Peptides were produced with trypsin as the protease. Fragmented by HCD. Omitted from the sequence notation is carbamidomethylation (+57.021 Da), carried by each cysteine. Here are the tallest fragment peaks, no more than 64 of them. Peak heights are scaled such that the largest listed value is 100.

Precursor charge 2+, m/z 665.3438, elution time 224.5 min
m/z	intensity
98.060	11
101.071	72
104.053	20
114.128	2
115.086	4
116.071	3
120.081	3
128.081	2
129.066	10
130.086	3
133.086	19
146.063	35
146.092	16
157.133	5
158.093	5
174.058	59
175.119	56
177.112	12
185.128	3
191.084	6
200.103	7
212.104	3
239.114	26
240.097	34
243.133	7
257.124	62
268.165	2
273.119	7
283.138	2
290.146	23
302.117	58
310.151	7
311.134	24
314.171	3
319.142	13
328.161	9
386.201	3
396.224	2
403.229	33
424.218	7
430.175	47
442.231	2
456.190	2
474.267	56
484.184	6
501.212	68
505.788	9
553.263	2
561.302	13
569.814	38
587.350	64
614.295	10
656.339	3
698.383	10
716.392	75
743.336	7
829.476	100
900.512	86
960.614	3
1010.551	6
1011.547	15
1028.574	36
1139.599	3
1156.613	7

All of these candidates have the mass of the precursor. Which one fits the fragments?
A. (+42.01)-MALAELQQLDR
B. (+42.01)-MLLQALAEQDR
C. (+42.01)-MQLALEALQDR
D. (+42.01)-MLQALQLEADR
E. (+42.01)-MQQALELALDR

Choose E, (+42.01)-MQQALELALDR. b and y ions matched in the spectrum: 5 for A, 4 for B, 6 for C, 4 for D and 15 for E.

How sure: 99%
Marked peaks: 829.476 y7, 900.512 y8, 716.392 y6, 101.071 imm Q, 501.212 b4, 587.350 y5, 257.124 int(QQ), 174.058 b1, 302.117 b2, 175.119 y1, 474.267 y4, 430.175 b3, 569.814 y10-18(2+), 1028.574 y9, 146.063 a1, 403.229 y3, 290.146 y2, 104.053 imm M, 1011.547 y9-17, 614.295 b5, 698.383 y6-18, 328.161 int(QQA), 505.788 y9-18(2+), 200.103 int(QA), 273.119 y2-17, 743.336 b6, 243.133 int(LE), 484.184 b4-17, 157.133 int(AL-28), 158.093 y1-17, 386.201 y3-17, 1139.599 y10-17, 656.339 precursor-18(2+), 185.128 int(AL), 314.171 int(ALE), 442.231 int(QALE)